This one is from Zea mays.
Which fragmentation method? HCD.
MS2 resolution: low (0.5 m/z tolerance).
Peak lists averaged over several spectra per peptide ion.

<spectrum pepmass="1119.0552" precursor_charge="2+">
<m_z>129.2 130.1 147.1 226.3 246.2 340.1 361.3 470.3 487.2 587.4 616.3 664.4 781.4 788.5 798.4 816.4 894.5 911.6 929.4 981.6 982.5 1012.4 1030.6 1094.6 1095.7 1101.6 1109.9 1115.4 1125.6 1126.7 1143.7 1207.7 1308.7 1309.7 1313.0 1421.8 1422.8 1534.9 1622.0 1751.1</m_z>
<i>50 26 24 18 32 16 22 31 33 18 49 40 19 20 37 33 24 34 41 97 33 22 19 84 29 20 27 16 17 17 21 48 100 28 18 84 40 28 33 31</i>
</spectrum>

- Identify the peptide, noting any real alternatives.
  NDKEESIITIISTESTDDVK
Assignment confidence: 0.99

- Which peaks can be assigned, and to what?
  147.1 [y1]; 246.2 [y2]; 361.3 [y3]; 664.4 [y6]; 894.5 [y8]; 981.6 [y9]; 1094.6 [y10]; 1207.7 [y11]; 1308.7 [y12]; 1421.8 [y13]; 1534.9 [y14]; 1622.0 [y15]; 1751.1 [y16]; 487.2 [b4]; 616.3 [b5]; 816.4 [b7]; 929.4 [b8]; 1030.6 [b9]; 1143.7 [b10]; 129.2 [y1-H2O]; 340.1 [b3-H2O]; 470.3 [b4-NH3]; 798.4 [b7-H2O]; 911.6 [b8-H2O]; 1012.4 [b9-H2O]; 1125.6 [b10-H2O]; 1126.7 [b10-NH3]; 788.5 [a7]; 1109.9 [p-H2O²⁺]; 982.5 [y9+i]; 1095.7 [y10+i]; 1309.7 [y12+i]; 1422.8 [y13+i]